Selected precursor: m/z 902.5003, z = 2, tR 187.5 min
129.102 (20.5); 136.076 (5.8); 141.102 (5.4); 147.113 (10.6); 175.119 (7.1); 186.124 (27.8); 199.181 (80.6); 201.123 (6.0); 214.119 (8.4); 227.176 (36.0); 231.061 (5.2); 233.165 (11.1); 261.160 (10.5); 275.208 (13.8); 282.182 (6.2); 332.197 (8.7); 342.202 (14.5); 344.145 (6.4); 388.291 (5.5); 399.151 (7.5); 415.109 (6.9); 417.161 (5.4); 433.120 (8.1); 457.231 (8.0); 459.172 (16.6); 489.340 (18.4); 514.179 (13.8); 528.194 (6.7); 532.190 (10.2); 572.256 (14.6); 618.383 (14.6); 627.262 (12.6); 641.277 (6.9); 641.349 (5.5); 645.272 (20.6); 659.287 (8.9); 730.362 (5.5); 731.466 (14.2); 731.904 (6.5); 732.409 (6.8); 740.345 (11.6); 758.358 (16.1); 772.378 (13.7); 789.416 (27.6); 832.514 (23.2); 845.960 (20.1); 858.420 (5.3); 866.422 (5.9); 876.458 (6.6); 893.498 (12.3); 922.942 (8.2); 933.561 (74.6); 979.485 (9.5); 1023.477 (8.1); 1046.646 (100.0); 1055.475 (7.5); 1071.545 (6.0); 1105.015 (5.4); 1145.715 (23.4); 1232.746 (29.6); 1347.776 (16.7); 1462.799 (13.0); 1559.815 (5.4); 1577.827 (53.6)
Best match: ILDDDSVITTLETLKK
Reliability: confident
Theoretical neutral mass: 1802.9877 Da | Share of listed intensity explained: 75% | Bonds covered: 15 of 15 | From protein: Dynein heavy chain, cytoplasmic (Dhc64C, P37276) | Precursor neutral mass: 1802.986 Da | Order taken from the database: none
Labelled peaks: 1046.646 -> y9+; 199.181 -> a2+; 933.561 -> y8+; 1577.827 -> y14+; 227.176 -> b2+; 1232.746 -> y11+; 789.416 -> y14++; 1145.715 -> y10+; 832.514 -> y7+; 129.102 -> y1-H2O+; 845.960 -> y15++; 489.340 -> y4+; 1347.776 -> y12+; 459.172 -> int LDDD; 758.358 -> b7+; 572.256 -> b5+; 618.383 -> y5+; 342.202 -> b3+; 731.466 -> y6+; 275.208 -> y2+; 1462.799 -> y13+; 893.498 -> p-H2O++; 740.345 -> b7-H2O+; 147.113 -> y1+; 659.287 -> b6+; 433.120 -> int DDDS; 457.231 -> b4+; 641.277 -> b6-H2O+; 732.409 -> y13++ isotope; 731.904 -> y13++; 344.145 -> int LDD; 388.291 -> y3+; 730.362 -> a7+; 1559.815 -> y14-H2O+; 417.161 -> int DDSV; 231.061 -> int DD

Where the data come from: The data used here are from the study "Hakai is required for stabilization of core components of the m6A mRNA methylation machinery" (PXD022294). Sample organism: Drosophila melanogaster. Experimental condition: strain: S2R+; material: cells; genotype: control knockdown (lacZ dsRNA). Protease used: trypsin. Tandem mass spectra were obtained on Q Exactive Plus by means of HCD fragmentation.